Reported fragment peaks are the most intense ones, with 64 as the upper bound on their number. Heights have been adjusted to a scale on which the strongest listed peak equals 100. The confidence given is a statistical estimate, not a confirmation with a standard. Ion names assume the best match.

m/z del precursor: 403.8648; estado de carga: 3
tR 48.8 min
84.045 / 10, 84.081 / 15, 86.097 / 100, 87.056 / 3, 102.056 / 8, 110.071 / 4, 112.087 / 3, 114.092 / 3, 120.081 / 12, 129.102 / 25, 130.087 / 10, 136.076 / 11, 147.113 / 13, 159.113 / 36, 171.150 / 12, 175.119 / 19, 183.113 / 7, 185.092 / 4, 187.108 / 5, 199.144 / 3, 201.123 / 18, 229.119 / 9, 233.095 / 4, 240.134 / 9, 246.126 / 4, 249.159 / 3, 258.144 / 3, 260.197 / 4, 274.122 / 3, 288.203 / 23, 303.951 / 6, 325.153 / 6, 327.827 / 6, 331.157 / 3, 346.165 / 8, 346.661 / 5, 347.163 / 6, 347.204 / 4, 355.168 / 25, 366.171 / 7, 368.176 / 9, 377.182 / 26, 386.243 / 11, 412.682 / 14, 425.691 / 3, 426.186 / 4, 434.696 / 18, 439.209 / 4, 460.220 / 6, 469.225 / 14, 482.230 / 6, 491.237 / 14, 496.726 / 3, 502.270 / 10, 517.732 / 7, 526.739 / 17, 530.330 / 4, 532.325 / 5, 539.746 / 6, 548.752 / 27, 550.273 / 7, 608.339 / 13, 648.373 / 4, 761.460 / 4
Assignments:
ion	m/z
imm(L/I)	86.10
imm(R-NH3)	112.09
y1+	175.12
a2+	201.12
b2+	229.12
y9+++	327.83
y3+	347.20
y10+++	366.17
y8-H2O++	425.69
y8-NH3++	426.19
y8++	434.70
y9-H2O++	482.23
y9++	491.24
y10-H2O++	539.75
y10++	548.75
Likeliest peptide: LDIDSAPITAR with a calcium ion in place of two protons (+37.947 Da); the site is not settled, 0.90
Protein's organism: Mus musculus

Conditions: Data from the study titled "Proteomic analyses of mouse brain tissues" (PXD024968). Organism: Mus musculus. Digestion: trypsin. Instrument: Q Exactive HF; fragmentation: HCD.